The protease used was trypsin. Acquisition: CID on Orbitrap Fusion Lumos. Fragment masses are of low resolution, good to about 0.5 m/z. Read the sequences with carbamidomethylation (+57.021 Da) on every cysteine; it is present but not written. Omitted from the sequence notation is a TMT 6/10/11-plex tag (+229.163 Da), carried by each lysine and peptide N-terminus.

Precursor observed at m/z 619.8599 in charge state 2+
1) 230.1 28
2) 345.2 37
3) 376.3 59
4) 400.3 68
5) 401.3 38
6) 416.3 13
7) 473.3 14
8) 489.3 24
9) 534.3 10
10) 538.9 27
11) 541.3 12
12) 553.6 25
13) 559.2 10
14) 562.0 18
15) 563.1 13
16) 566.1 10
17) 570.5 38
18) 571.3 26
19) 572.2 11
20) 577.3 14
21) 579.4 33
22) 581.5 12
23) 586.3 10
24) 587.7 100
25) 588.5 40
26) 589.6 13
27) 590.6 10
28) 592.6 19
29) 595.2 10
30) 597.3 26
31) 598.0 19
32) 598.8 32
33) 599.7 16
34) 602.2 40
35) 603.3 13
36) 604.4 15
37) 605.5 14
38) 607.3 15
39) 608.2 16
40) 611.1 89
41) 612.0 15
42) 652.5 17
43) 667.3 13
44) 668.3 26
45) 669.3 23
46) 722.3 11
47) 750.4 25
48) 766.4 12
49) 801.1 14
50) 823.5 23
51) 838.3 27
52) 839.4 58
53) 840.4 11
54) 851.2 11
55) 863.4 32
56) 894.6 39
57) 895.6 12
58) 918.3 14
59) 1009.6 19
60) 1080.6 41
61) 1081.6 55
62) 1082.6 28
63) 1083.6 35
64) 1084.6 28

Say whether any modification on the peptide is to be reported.
No modifications to list.

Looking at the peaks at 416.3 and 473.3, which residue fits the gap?
The step is 57.0; glycine (G) has residue mass 57.0 and matches it.

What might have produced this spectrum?
1. DAGNYIK (confidence 99%)

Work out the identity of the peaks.
611.1 precursor-H2O++, 376.3 y1, 894.6 y6, 345.2 b1, 863.4 b6, 750.4 b5, 489.3 y2, 823.5 y5, 652.5 y3, 473.3 b3, 416.3 b2, 766.4 y4, 895.6 y6 isotope

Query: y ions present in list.
y1, y2, y3, y4, y5 and y6.

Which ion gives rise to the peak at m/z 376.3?
The ion y1 gives the peak at m/z 376.3; it corresponds to the last residue (K), charge 1+.

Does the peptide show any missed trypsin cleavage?
No missed sites.

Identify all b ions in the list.
b1, b2, b3, b5 and b6.